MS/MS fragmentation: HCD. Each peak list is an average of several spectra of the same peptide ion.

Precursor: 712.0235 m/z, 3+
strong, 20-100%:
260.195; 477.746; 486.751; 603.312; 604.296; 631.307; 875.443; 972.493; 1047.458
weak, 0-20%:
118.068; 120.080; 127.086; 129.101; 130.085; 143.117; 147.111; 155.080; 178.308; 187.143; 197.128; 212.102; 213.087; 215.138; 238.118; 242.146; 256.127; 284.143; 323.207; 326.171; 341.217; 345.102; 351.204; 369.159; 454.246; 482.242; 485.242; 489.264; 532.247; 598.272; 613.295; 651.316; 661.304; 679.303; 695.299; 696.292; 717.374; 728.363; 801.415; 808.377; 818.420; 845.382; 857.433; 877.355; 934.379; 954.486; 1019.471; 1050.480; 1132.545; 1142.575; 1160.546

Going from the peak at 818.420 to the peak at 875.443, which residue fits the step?
The observed gap, 57.023, agrees with the residue mass of glycine (G), 57.021.

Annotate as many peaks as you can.
972.49: y9, 486.75: y9++, 875.44: y8, 260.20: y2, 604.30: y5, 477.75: y9-H2O++, 818.42: y7, 489.26: y4, 147.11: y1, 954.49: y9-H2O, 717.37: y6, 155.08: internal PG, 256.13: internal PGT, 197.13: b2-H2O, 120.08: imm F, 129.10: y1-H2O, 679.30: b6, 345.10: internal DND, 130.09: y1-NH3, 661.30: b6-H2O, 238.12: internal PGT-H2O, 187.14: a2, 326.17: b3-H2O, 215.14: b2, 857.43: y8-H2O, 127.09: internal PG-CO, 598.27: internal PGTIDN, 651.32: a6, 532.25: b5

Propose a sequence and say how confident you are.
{"LTEMGFPCIGLPGTIDNDIK": 0.99}

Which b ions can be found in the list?
b2, b5 and b6.